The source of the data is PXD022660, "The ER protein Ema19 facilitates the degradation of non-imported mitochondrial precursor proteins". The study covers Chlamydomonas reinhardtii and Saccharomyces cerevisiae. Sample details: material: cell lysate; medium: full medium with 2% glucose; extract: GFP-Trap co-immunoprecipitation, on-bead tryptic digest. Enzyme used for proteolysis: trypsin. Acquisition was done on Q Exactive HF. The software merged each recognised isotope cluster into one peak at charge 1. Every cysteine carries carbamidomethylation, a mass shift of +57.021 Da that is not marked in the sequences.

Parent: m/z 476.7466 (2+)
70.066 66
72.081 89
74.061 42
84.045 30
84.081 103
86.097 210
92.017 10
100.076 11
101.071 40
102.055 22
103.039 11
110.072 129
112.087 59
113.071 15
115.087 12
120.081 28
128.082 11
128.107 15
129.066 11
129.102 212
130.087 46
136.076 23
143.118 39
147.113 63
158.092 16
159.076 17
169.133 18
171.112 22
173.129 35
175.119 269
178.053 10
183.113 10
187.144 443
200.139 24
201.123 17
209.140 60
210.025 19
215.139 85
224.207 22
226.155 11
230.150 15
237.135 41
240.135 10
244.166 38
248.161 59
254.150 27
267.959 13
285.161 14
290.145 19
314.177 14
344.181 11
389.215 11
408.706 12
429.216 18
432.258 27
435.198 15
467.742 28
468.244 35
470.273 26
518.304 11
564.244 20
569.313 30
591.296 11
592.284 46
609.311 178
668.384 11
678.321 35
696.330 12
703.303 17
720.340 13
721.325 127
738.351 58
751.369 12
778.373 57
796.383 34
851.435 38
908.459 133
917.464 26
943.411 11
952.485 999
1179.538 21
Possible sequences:
* TIEYRDR (0.99)
Modified residues: none
Cleavages seen: 5 of 6
Explained peaks: 175.119 y1, 290.145 y2, 609.311 y4, 738.351 y5, 851.435 y6, 215.139 b2, 344.181 b3, 778.373 b6, 158.092 y1-NH3, 429.216 y3-NH3, 591.296 y4-H2O, 592.284 y4-NH3, 720.340 y5-H2O, 721.325 y5-NH3, 74.061 a1, 187.144 a2, 467.742 precursor-H2O++, 952.485 precursor, 435.198 internal-YRD, 564.244 internal-EYRD, 84.045 immonium E-H2O, 86.097 immonium L/I, 102.055 immonium E, 112.087 immonium R-NH3, 136.076 immonium Y